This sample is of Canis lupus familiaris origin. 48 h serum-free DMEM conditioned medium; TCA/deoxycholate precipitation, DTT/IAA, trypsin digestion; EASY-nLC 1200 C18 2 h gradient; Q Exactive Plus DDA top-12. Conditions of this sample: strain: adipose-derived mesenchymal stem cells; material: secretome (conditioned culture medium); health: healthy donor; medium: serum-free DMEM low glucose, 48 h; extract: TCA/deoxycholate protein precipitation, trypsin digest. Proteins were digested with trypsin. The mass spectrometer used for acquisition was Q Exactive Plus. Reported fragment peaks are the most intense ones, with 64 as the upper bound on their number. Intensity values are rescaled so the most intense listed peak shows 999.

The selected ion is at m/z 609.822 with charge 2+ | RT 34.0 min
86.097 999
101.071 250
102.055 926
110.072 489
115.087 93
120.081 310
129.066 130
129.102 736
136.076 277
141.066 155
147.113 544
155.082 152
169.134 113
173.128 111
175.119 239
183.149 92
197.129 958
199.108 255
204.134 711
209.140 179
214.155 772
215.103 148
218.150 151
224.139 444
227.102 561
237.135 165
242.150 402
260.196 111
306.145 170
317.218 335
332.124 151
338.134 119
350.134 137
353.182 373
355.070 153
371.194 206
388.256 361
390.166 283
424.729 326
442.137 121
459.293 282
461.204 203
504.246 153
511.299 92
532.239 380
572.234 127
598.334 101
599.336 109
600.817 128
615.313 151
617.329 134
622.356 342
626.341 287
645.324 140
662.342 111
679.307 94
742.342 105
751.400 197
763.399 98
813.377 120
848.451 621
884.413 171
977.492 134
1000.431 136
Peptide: QLEPEYAALGK (99%)
Modified residues: none
Calculated monoisotopic mass: 1217.6292 Da
Matched intensity: 67%
Bonds covered: 9 of 10
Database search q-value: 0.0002
From protein: Protein disulfide-isomerase A4 (PDIA4, A0A8I3RYV6)
Protein positions: 551-561
Taxon: Canis lupus
Explained peaks: Imm-L/I (86.097), a1 (101.071), Imm-E (102.055), y1-H2O (129.102), Imm-Y (136.076), y1 (147.113), EP-CO internal (199.108), y2 (204.134), a2 (214.155), b2-H2O (224.139), EP internal (227.102), b2 (242.150), YAA internal (306.145), y3 (317.218), b3-H2O (353.182), b3 (371.194), y4 (388.256), PEY internal (390.166), y8²⁺ (424.729), y5 (459.293), PEYA internal (461.204), PEYAA internal (532.239), prec-H2O²⁺ (600.817), y6 (622.356), PEYAAL internal (645.324), b6-H2O (742.342), y7 (751.400), b7-H2O (813.377), y8 (848.451), b8-H2O (884.413), y9 (977.492)